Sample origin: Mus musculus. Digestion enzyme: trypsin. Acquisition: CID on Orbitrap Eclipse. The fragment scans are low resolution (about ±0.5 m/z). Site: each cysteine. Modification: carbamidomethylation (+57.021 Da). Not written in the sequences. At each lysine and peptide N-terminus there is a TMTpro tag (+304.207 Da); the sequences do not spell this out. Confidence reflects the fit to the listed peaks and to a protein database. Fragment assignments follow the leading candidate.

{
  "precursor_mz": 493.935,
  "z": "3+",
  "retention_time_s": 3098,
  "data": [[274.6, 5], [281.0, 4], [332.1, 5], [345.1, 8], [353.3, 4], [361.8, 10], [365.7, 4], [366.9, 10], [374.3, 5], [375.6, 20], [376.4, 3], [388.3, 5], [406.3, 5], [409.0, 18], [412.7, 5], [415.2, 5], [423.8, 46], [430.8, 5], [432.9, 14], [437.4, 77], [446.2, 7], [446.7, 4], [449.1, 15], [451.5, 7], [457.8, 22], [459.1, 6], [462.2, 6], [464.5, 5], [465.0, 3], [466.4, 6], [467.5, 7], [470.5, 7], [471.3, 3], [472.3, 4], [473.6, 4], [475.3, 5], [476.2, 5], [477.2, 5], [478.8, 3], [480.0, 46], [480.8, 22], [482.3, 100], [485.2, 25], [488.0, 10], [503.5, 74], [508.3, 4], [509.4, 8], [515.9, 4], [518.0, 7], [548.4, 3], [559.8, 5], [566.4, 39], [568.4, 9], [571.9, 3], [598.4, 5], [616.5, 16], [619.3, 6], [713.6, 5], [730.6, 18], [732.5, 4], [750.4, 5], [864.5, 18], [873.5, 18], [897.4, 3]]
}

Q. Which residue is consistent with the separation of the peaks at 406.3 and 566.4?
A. The interval measures 160.1 and matches cysteine (C) with carbamidomethylation, residue mass 160.0.

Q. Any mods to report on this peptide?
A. None.

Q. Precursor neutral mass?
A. 1478.783 Da, from (m/z − 1.00728) × 3.

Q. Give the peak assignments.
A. 503.5 y(5), 616.5 y(6) +L, 730.6 y(7) +N, 457.8 y(9)++ +PS, 406.3 b(1) +T, 566.4 b(2) +C, 864.5 b(5) +PSN, 432.9 b(5)++, 568.4 b(8)++ +LGT, 548.4 b(2)-H2O, 732.5 b(4)-H2O, 423.8 b(5)-H2O++

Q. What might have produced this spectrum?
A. {"TCPSNLGTGLR": "99%"}

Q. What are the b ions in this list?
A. b1, b2, b5 and b8.

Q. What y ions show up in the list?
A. y5, y6, y7 and y9.

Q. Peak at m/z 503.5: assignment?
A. m/z 503.5 is y(5): the last 5 residues (GTGLR), charge 1+.